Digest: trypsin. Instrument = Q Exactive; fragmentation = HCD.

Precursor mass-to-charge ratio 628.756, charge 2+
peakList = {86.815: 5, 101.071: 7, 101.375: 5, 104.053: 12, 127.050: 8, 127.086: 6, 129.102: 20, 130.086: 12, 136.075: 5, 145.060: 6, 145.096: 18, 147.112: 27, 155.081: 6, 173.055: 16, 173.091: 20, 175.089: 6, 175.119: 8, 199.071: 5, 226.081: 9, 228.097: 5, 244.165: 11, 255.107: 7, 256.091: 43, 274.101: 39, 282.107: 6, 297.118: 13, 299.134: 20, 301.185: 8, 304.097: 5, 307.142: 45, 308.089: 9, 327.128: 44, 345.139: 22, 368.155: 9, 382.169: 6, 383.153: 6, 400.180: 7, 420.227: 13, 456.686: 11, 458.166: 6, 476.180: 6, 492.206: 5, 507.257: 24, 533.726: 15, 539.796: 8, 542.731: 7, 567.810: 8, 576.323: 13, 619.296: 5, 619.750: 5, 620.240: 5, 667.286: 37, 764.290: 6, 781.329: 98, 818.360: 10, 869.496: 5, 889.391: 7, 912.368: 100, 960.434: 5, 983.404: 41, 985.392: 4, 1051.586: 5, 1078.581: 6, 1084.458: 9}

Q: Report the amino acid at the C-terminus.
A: K (lysine).

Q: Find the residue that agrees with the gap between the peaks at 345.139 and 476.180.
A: The two peaks differ by 131.041; this matches methionine (M), residue mass 131.040.

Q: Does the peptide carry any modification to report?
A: Yes, report carbamidomethylation on C7 and carbamidomethylation on C10.

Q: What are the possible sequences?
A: {"GDTAMNC[+57.0215]SLC[+57.0215]K": "firm"}

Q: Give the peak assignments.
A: imm. M (104.05), y1-H2O (129.10), y1-NH3 (130.09), a2 (145.06), int. TA-CO (145.10), y1 (147.11), int. TA-H2O (155.08), b2 (173.06), int. TA (173.09), b3-H2O (256.09), b3 (274.10), y2 (307.14), b4-H2O (327.13), b4 (345.14), y3 (420.23), y7^2+ (456.69), b5-H2O (458.17), b5 (476.18), y8^2+ (492.21), y4 (507.26), y9-H2O^2+ (533.73), y9^2+ (542.73), prec-H2O^2+ (619.75), prec-NH3^2+ (620.24), y5 (667.29), y6 (781.33), y7 (912.37), y8 (983.40), y9 (1084.46)

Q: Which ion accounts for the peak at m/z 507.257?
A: At m/z 507.257 the ion is y4, which denotes the last 4 residues (SLCK), charge 1+.